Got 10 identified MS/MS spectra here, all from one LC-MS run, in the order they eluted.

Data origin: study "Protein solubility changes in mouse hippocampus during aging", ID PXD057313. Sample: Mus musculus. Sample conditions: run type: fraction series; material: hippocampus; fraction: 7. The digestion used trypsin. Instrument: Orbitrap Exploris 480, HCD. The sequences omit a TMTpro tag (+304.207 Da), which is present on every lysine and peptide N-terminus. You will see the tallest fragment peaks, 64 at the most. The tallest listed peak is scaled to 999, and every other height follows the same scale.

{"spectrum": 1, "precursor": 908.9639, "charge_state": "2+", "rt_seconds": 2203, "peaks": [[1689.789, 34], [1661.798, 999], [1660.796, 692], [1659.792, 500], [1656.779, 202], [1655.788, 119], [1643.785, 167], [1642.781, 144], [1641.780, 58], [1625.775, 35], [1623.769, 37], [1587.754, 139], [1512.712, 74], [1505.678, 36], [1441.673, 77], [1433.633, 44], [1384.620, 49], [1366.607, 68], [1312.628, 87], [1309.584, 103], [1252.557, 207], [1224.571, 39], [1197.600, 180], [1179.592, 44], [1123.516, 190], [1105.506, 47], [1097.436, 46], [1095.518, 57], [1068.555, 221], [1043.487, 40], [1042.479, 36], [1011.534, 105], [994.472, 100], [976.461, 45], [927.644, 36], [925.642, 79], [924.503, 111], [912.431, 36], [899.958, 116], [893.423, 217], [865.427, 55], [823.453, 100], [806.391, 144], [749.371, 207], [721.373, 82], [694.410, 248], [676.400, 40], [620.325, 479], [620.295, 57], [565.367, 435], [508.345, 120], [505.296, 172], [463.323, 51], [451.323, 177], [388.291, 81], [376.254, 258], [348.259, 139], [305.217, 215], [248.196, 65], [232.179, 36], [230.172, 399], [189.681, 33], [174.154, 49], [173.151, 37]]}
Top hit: AEDEGSTEEGGK, almost certain, 99%
Ion assignments: {"305.217": "intact tag", "348.259": "a1", "376.254": "b1", "451.323": "y1", "505.296": "b2", "508.345": "y2", "565.367": "y3", "620.325": "b3", "676.400": "y4-H2O", "694.410": "y4", "721.373": "a4", "749.371": "b4", "806.391": "b5", "823.453": "y5", "865.427": "a6", "893.423": "b6", "899.958": "p-H2O++", "924.503": "y6", "976.461": "b7-H2O", "994.472": "b7", "1011.534": "y7", "1068.555": "y8", "1095.518": "a8", "1105.506": "b8-H2O", "1123.516": "b8", "1179.592": "y9-H2O", "1197.600": "y9", "1224.571": "a9", "1252.557": "b9", "1309.584": "b10", "1312.628": "y10", "1366.607": "b11", "1441.673": "y11"}

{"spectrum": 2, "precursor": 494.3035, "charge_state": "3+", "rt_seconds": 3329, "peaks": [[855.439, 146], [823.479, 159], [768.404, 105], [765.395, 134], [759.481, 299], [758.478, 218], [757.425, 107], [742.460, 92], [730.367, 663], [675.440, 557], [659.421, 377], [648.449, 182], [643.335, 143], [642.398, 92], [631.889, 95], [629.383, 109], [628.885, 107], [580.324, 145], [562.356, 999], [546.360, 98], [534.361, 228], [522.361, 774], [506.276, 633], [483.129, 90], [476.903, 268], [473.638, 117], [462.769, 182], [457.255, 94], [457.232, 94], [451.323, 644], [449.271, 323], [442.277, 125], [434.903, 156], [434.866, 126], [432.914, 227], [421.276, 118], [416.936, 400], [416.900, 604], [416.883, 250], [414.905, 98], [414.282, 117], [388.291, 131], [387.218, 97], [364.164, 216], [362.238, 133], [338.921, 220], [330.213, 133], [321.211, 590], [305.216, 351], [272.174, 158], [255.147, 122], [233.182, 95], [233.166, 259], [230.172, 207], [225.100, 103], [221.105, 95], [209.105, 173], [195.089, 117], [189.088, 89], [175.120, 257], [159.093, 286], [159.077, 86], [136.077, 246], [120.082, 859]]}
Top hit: GSLIM(+15.99)HAK, almost certain, 99%
Ion assignments: {"305.216": "intact tag", "330.213": "y3++", "362.238": "b1", "421.276": "a2", "449.271": "b2", "451.323": "y1", "522.361": "y2", "534.361": "a3", "562.356": "b3", "642.398": "y3-NH3", "659.421": "y3", "675.440": "b4", "742.460": "y4-CH4SO", "758.478": "b5-CH4SO"}

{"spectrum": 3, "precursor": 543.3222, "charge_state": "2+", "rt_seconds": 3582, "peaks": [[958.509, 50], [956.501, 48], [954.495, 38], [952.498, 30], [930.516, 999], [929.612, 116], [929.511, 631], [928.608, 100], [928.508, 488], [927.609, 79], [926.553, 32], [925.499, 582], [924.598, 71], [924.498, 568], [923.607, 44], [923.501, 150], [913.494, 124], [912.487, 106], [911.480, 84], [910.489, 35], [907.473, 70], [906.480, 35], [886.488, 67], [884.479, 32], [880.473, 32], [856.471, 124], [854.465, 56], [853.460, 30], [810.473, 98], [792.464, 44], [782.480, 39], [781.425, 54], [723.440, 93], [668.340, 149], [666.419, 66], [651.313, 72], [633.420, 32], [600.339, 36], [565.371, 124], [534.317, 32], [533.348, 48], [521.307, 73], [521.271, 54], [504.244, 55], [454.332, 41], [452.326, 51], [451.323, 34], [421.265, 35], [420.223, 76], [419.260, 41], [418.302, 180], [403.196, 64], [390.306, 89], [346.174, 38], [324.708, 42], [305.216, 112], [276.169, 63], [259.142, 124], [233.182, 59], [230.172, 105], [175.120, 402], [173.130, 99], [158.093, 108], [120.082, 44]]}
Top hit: IFTGSTR, almost certain, 99%
Ion assignments: {"120.082": "imm. F", "158.093": "y1-NH3", "175.120": "y1", "259.142": "y2-NH3", "276.169": "y2", "305.216": "intact tag", "346.174": "y3-NH3", "390.306": "a1", "403.196": "y4-NH3", "418.302": "b1", "420.223": "y4", "504.244": "y5-NH3", "521.271": "y5", "534.317": "p-H2O++", "565.371": "b2", "651.313": "y6-NH3", "666.419": "b3", "668.340": "y6", "723.440": "b4", "782.480": "a5", "792.464": "b5-H2O", "810.473": "b5"}

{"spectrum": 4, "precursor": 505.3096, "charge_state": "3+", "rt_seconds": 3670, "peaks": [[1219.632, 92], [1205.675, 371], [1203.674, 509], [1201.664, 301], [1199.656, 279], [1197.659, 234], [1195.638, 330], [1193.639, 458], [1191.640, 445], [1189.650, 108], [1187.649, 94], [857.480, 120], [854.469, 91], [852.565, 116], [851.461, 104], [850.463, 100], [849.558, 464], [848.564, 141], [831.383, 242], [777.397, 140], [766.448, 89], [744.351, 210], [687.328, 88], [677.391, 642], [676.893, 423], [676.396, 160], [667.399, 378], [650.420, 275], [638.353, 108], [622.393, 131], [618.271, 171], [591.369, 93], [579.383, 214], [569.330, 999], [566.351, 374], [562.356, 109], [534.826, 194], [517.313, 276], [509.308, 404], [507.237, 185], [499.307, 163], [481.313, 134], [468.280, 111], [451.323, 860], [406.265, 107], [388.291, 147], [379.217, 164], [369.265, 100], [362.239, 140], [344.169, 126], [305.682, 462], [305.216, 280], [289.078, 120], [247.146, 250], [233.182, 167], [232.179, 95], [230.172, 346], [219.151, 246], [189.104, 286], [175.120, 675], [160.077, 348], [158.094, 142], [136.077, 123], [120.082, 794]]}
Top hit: KMEALSAR, highly likely, 90%
Ion assignments: {"158.094": "y1-NH3", "175.120": "y1", "305.216": "intact tag", "369.265": "b1++", "499.307": "b3++", "517.313": "y5", "534.826": "b4++", "591.369": "b5++", "777.397": "y7"}

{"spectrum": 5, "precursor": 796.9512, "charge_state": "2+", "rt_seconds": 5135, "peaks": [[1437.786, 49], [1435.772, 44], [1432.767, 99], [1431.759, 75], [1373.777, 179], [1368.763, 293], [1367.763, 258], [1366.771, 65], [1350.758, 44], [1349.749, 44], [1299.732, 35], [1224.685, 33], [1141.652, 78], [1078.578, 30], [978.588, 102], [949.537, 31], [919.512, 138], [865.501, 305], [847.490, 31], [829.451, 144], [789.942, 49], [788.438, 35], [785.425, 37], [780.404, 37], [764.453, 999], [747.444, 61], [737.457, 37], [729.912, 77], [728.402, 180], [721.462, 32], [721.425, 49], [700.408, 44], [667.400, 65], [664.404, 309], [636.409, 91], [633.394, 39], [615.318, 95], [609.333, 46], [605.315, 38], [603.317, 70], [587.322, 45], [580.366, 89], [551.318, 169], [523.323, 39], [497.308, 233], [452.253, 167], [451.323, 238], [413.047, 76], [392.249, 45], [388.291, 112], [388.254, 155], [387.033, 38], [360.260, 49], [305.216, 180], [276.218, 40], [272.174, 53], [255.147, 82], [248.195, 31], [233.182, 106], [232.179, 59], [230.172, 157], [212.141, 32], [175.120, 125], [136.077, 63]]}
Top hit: M(+15.99)YLTPSEK, almost certain, 99%
Ion assignments: {"136.077": "imm. Y", "305.216": "intact tag", "451.323": "y1", "452.253": "b1", "551.318": "b2-CH4SO", "580.366": "y2", "587.322": "a2", "615.318": "b2", "664.404": "b3-CH4SO", "667.400": "y3", "700.408": "a3", "728.402": "b3", "764.453": "y4", "788.438": "p-NH3++", "829.451": "b4", "847.490": "y5-H2O", "865.501": "y5", "949.537": "b6-CH4SO", "978.588": "y6", "1078.578": "b7-CH4SO", "1141.652": "y7"}

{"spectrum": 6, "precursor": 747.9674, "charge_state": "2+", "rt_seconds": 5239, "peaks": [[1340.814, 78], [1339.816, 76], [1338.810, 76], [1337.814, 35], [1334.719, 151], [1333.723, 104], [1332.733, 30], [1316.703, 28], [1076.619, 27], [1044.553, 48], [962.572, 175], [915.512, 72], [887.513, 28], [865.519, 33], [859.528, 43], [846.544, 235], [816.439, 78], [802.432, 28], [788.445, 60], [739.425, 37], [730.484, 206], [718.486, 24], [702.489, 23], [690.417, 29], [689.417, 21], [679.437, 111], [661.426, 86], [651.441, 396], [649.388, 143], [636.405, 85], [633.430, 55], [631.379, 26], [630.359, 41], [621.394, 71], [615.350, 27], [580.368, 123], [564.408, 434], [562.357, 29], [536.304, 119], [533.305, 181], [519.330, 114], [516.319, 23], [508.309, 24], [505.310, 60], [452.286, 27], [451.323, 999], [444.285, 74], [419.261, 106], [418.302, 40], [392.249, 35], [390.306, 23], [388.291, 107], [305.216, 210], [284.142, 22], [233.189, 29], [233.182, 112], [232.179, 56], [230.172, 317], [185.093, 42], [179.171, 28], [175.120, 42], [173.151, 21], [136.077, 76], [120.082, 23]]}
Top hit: SGSLPLGQK, almost certain, 98%
Ion assignments: {"305.216": "intact tag", "392.249": "b1", "451.323": "y1", "508.309": "a3", "536.304": "b3", "562.357": "y2-NH3", "621.394": "a4", "631.379": "b4-H2O", "636.405": "y3", "649.388": "b4", "846.544": "y5", "859.528": "b6"}

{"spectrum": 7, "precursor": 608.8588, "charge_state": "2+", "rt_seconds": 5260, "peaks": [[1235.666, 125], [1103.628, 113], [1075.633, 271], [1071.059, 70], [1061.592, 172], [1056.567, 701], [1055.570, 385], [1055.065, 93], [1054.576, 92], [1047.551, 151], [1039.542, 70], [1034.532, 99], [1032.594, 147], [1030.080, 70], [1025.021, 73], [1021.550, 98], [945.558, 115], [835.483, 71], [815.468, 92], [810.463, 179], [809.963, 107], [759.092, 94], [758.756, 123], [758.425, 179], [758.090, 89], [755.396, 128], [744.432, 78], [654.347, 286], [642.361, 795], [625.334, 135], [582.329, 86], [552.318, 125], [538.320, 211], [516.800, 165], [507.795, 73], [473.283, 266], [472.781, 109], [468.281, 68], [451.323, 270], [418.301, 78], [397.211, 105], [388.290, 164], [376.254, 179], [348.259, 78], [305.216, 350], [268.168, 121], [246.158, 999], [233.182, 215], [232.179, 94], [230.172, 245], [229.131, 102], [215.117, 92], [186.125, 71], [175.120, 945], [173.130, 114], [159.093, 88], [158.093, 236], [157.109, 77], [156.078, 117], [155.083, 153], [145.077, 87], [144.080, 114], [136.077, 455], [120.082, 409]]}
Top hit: YIYAVAGR, highly likely, 90%
Ion assignments: {"136.077": "imm. Y", "157.109": "y1-H2O", "158.093": "y1-NH3", "175.120": "y1", "215.117": "y2-NH3", "305.216": "intact tag", "468.281": "b1", "473.283": "y5", "744.432": "b3", "815.468": "b4"}

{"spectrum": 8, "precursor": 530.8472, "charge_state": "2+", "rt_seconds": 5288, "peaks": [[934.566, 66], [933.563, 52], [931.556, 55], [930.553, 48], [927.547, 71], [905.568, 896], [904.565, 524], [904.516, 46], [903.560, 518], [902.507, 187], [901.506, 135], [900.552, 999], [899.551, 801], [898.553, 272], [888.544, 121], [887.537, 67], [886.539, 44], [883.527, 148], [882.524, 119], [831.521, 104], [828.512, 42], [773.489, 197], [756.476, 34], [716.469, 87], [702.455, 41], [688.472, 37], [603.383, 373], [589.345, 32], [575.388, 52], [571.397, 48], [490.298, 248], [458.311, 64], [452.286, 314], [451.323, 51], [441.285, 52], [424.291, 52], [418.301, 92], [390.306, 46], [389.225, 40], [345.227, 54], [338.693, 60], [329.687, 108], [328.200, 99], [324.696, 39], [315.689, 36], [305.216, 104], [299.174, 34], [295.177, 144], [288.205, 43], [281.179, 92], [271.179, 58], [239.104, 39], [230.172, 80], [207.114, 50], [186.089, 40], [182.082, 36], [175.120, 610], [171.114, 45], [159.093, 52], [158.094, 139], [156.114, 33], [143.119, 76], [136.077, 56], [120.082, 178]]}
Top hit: GQLLGLR, highly likely, 90%; GQILGIR, less likely, 10%
The sequence fits with Ile and with Leu.
Ion assignments (best match): {"158.094": "y1-NH3", "175.120": "y1", "271.179": "y2-NH3", "288.205": "y2", "305.216": "intact tag", "328.200": "y3-NH3", "345.227": "y3", "441.285": "y4-NH3", "458.311": "y4", "490.298": "b2", "571.397": "y5", "575.388": "a3", "603.383": "b3", "688.472": "a4", "716.469": "b4", "773.489": "b5"}

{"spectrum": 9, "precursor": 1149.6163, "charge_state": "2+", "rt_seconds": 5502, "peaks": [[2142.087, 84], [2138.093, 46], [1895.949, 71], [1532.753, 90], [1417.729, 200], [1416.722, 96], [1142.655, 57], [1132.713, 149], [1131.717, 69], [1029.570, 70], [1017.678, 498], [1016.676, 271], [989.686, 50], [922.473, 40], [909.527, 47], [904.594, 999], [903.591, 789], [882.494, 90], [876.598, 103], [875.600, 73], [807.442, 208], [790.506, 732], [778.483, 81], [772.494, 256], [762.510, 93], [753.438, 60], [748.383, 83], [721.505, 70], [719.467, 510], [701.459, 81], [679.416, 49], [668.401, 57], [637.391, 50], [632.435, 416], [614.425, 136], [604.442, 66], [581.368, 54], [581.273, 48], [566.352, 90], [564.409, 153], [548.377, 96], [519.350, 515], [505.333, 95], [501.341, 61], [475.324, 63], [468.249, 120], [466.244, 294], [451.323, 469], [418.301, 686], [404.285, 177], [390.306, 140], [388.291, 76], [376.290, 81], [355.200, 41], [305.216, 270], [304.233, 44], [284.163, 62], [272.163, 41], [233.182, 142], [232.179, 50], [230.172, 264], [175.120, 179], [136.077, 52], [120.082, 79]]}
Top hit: VTYVDFLAYDILDQYR, highly likely, 90%
Ion assignments: {"120.082": "imm. F", "136.077": "imm. Y", "175.120": "y1", "305.216": "intact tag", "376.290": "a1", "404.285": "b1", "466.244": "y3", "505.333": "b2", "581.273": "y4", "668.401": "b3", "807.442": "y6", "882.494": "b5", "922.473": "y7", "1029.570": "b6", "1142.655": "b7", "1416.722": "y11"}

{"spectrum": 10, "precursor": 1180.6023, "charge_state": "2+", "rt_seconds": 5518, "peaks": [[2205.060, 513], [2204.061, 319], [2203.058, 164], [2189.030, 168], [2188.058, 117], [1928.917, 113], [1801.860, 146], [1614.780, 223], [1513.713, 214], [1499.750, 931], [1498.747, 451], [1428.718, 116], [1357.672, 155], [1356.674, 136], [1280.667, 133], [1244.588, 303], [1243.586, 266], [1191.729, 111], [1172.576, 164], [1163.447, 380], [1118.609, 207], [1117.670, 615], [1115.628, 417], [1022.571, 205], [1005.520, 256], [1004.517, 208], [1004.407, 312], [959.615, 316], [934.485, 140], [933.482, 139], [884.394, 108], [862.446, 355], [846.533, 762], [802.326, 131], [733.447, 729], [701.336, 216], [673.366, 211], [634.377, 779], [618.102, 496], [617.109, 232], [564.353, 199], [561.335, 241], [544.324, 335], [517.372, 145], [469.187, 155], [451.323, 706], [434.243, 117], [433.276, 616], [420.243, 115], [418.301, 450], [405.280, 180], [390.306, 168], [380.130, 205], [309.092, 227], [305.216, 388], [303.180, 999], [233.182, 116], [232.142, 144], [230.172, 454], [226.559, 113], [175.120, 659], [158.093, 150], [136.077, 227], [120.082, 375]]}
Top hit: QQWDAAIYFMEEALQGR, highly likely, 90%
Ion assignments: {"120.082": "imm. F", "136.077": "imm. Y", "158.093": "y1-NH3", "175.120": "y1", "232.142": "y2", "305.216": "intact tag", "405.280": "a1", "433.276": "b1", "544.324": "y5", "561.335": "b2", "673.366": "y6", "862.446": "b4", "933.482": "b5", "934.485": "b5 iso1", "1004.517": "b6", "1005.520": "b6 iso1", "1243.586": "y10", "1244.588": "y10 iso1", "1280.667": "b8", "1356.674": "y11", "1357.672": "y11 iso1", "1498.747": "y13"}